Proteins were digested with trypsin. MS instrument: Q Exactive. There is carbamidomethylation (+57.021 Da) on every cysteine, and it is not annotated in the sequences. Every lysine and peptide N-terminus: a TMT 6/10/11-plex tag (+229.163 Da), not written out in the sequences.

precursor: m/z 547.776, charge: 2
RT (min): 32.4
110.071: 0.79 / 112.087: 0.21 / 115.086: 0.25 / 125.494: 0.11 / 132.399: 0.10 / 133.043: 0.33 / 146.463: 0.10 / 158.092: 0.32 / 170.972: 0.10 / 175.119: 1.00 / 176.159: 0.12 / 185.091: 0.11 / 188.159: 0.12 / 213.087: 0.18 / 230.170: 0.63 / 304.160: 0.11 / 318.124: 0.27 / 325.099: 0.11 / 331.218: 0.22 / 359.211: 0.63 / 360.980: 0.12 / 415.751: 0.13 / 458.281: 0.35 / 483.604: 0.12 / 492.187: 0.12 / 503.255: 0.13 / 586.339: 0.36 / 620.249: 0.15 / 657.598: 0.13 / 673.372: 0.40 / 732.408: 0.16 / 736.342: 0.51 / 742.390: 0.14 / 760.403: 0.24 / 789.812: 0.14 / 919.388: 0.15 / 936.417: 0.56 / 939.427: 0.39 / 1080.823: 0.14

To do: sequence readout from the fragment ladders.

Precursor m/z = 547.776, charge = 2+, neutral mass = 1093.537 Da.

Start at 1.007 (a proton) and follow the b series from the N-terminus:
b1 359.211: +358.204 = E with the terminal +229.16
b2 458.281: +99.070 = V
b3 586.339: +128.058 = Q
b4 673.372: +87.033 = S
b5 760.403: +87.031 = S
MH+ - H2O - last b ion: 316.13 = possibly C(+57.02) + R (order not shown)

Putting the steps together: EVQSS[316.13 Da]. This is not a full sequence.

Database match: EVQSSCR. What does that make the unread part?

316.13 = C[+57.0215]R (calculated 316.132)
Total: 1093.539 Da calculated, 1093.537 Da from the precursor.

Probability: 99%
Marked peaks:
- 112.087: Imm-R-NH3
- 133.043: Imm-C(cam)
- 158.092: y(1)-NH3
- 175.119: y(1)
- 230.170: cleaved tag
- 318.124: y(2)-NH3
- 331.218: a(1)
- 359.211: b(1)
- 458.281: b(2)
- 492.187: y(4)-NH3
- 586.339: b(3)
- 620.249: y(5)-NH3
- 673.372: b(4)
- 732.408: a(5)
- 736.342: y(6)
- 742.390: b(5)-H2O
- 760.403: b(5)